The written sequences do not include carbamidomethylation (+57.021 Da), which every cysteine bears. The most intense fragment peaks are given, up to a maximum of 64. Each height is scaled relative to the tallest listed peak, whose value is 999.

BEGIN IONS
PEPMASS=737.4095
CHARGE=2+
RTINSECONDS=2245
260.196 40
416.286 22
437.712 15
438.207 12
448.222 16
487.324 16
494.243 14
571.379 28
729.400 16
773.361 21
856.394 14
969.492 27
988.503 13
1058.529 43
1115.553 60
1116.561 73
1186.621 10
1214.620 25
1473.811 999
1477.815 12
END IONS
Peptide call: RDLQMETLAGVLK
Certainty: 99%
Other contenders: -
Modifications: none | Formula: C63H112N18O20S | Explained intensity: 92% | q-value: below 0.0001 | Precursor neutral mass: 1472.804 Da | Order not fixed by the main ion series: R1-E6, L12-K13
Labelled peaks: 260.196 y2, 416.286 y4, 437.712 b7++, 487.324 y5, 773.361 b6, 856.394 b7-H2O, 969.492 b8-H2O, 1058.529 b9, 1115.553 b10, 1116.561 b10 13C, 1186.621 a11, 1214.620 b11, 1473.811 prec

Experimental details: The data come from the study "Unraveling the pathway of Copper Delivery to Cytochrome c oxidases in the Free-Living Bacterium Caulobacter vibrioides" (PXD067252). The biological material was derived from Caulobacter vibrioides NA1000. Sample conditions: strain: NA1000; material: whole cells. Enzymatic digestion was performed using trypsin. Acquisition was done on timsTOF Pro.